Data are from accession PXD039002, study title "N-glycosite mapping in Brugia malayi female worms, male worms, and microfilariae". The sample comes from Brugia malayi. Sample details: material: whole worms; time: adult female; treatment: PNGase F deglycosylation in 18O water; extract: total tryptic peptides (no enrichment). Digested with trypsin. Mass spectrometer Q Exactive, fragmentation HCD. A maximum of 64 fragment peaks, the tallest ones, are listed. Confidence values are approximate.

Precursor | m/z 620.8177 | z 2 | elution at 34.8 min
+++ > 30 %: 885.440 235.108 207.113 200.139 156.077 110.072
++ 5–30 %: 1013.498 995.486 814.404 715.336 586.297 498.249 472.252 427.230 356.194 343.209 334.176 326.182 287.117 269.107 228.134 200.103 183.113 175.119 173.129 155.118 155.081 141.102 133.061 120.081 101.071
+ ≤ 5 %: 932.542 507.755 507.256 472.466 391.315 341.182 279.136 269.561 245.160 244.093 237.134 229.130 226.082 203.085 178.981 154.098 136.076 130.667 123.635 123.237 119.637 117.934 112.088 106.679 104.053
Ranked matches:
1. NIQAVENEPAR (confidence 0.99)
PTMs: none | Monoisotopic mass: 1239.6208 Da | Error: +0.1 ppm | Explained intensity: 47% | Bonds covered: 9 of 10 | Species: Brugia malayi | Peptide ends: one end was not made by the enzyme | Residues whose order the peaks leave open: N1-I2
Peak identities: 175.12 -> y1+ | 343.21 -> y3+ | 472.25 -> y4+ | 586.30 -> y5+ | 715.34 -> y6+ | 814.40 -> y7+ | 885.44 -> y8+ | 1013.50 -> y9+ | 507.26 -> y9++ | 228.13 -> b2+ | 356.19 -> b3+ | 427.23 -> b4+ | 995.49 -> b9+ | 229.13 -> y2-NH3+ | 326.18 -> y3-NH3+ | 498.25 -> y9-H2O++ | 200.14 -> a2+ | 200.10 -> int QA | 226.08 -> int EN-H2O | 244.09 -> int EN | 101.07 -> immonium Q | 112.09 -> immonium R-NH3 | 507.76 -> y9++ isotope